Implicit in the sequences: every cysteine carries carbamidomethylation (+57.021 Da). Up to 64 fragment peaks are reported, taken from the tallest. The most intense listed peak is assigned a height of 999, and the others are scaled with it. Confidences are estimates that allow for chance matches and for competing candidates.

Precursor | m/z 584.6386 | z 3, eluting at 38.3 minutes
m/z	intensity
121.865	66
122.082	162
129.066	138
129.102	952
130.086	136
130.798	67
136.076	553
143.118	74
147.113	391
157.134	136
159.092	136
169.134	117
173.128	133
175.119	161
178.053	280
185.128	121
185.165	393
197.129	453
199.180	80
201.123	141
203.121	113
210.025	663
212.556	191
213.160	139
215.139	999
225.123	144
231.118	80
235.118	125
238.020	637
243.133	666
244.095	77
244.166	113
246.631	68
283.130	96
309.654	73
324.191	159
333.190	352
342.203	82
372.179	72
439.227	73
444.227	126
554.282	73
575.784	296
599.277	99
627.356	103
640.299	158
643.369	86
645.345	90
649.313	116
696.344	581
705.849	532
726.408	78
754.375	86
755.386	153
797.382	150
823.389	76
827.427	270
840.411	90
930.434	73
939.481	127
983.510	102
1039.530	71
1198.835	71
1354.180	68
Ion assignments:
y1	147.113
y2	333.190
y5	696.344
y6	797.382
y8	1039.530
y10^2	649.313
y11^2	705.849
y12^2	755.386
b2	243.133
b3	342.203
y1-H2O	129.102
y1-NH3	130.086
y3-H2O	444.227
y9-H2O^2	575.784
y10-H2O^2	640.299
b2-H2O	225.123
b3-H2O	324.191
a2	215.139
LV-CO internal	185.165
LV internal	213.160
PH internal	235.118
imm W	159.092
Matches:
  ELVLEENKTPHEWK: secure, 99%
Mods: none; Elemental formula: C79H122N20O25; Precursor mass error: +2.8 ppm; Matched intensity: 52%; Bonds covered: 8 of 13

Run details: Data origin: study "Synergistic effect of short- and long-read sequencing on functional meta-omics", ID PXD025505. The study compares short-read, long-read and hybrid metagenomic assemblies for gene and protein prediction. For one human fecal sample from a healthy volunteer, metatranscriptomic and metaproteomic data were used to check the metagenome-based protein predictions. The single metaproteomic run is searched against the predicted protein databases. Conditions of this sample: organism: human gut metagenome; material: feces; clinical group: healthy; extract: protein fraction from sequential DNA/RNA/protein extraction, in-gel tryptic digest. Proteolysis was carried out with trypsin. These spectra were measured on Q Exactive HF.